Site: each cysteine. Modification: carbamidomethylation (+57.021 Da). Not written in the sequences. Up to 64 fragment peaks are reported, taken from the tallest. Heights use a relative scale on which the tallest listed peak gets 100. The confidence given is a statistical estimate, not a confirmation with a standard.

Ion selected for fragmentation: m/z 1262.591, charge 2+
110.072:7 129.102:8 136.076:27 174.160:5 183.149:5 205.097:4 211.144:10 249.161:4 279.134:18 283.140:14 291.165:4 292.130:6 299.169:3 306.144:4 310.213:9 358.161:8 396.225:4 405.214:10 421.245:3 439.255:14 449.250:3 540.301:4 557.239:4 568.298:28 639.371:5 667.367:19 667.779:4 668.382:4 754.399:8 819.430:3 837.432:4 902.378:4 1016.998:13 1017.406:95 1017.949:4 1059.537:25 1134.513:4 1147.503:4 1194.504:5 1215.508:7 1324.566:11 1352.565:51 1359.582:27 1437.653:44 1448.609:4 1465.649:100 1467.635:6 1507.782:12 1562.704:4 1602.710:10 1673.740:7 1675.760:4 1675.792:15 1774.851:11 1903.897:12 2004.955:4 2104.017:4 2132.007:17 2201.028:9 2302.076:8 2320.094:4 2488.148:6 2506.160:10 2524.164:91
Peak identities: y1 (205.097), y2 (306.144), y9 (1059.537), y13 (1507.782), y13^2 (754.399), b7 (902.378), b8 (1017.406), b10 (1215.508), b11 (1352.565), b12 (1465.649), b13 (1562.704), b14 (1675.792), b15 (1774.851), b16 (1903.897), b18 (2132.007), b20 (2320.094), y17-17 (2004.955), b11-18^2 (667.779), b19-18 (2201.028), b20-18 (2302.076), a11 (1324.566), a12 (1437.653), a18 (2104.017), parent (2524.164), IP-28 internal (183.149), IP internal (211.144), PLV internal (310.213), VEE internal (358.161), PLVE internal (439.255), PTHI internal (449.250), PLVEE internal (568.298), PLVEEV internal (667.367), H immonium (110.072)
Top candidate: MQNERENDPTHIPLVEEVSTW - very high
Modified residues: none
Monoisotopic mass: 2523.1700 Da
Backbone bonds with an ion: 12 of 20
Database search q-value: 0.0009
Species: Mus musculus

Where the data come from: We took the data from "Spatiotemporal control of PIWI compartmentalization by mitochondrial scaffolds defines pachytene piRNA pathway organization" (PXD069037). This sample is of Mus musculus origin. Conditions of this sample: material: testis; genotype: wild type; time: adult; extract: immunoprecipitate. The digesting enzyme was trypsin. Instrument used: Q Exactive. Where isotope peaks gave a fragment's charge, it was converted to its singly charged m/z.